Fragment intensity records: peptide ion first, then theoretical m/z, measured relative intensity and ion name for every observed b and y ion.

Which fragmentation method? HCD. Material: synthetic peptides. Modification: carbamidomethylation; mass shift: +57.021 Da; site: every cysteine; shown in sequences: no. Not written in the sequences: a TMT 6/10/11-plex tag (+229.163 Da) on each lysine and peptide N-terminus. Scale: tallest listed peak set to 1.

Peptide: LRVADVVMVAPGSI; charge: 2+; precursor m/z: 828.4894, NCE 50
(132.102, 0.125) y1
(219.134, 0.172) y2
(276.155, 0.031) y3
(343.254, 0.156) b1
(373.208, 0.141) y4
(491.816, 0.172) b7(2+)
(499.355, 0.141) b2
(598.424, 0.016) b3
(669.461, 0.078) b4
(784.488, 1.000) b5
(883.556, 0.203) b6
(982.625, 0.109) b7
(1113.665, 0.031) b8

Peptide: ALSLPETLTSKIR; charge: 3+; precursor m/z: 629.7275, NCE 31
(175.119, 0.370) y1
(288.203, 0.050) y2
(301.207, 0.290) b1
(323.234, 0.020) y3(2+)
(366.750, 0.050) y4(2+)
(414.291, 0.190) b2
(417.274, 0.090) y5(2+)
(473.816, 0.090) y6(2+)
(501.323, 0.240) b3
(524.340, 1.000) y7(2+)
(614.407, 0.710) b4
(637.388, 0.530) y9(2+)
(645.461, 0.030) y3
(693.930, 0.130) y10(2+)
(732.493, 0.120) y4
(737.446, 0.330) y11(2+)
(793.988, 0.460) y12(2+)
(800.490, 0.220) b11(2+)
(833.541, 0.210) y5
(840.503, 0.530) b6
(857.032, 0.430) b12(2+)
(941.551, 0.150) b7
(946.625, 0.080) y6
(1054.635, 0.050) b8
(1176.715, 0.040) y8
(1273.768, 0.290) y9

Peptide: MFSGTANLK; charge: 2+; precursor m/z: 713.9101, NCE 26
(361.211, 0.960) b1
(376.276, 0.550) y1
(489.360, 0.210) y2
(508.279, 0.560) b2
(595.311, 0.380) b3
(603.403, 0.310) y3
(652.333, 0.130) b4
(674.440, 0.290) y4
(753.380, 0.230) b5
(775.488, 0.130) y5
(824.417, 0.220) b6
(832.509, 0.440) y6
(919.541, 0.700) y7
(938.460, 0.360) b7
(1051.544, 0.370) b8
(1066.609, 1.000) y8

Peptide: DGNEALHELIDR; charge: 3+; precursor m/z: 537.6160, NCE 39
(175.119, 0.650) y1
(290.146, 0.090) y2
(345.197, 0.400) b1
(391.711, 0.630) y6(2+)
(402.219, 0.060) b2
(403.230, 0.130) y3
(448.253, 0.060) y7(2+)
(483.746, 0.190) b7(2+)
(516.262, 0.200) b3
(516.314, 0.450) y4
(548.267, 0.230) b8(2+)
(604.809, 0.070) b9(2+)
(605.315, 0.050) y10(2+)
(633.826, 0.060) y11(2+)
(716.341, 1.000) b5
(718.865, 0.030) b11(2+)
(782.416, 0.620) y6
(829.425, 0.610) b6
(895.500, 0.160) y7
(966.537, 0.050) y8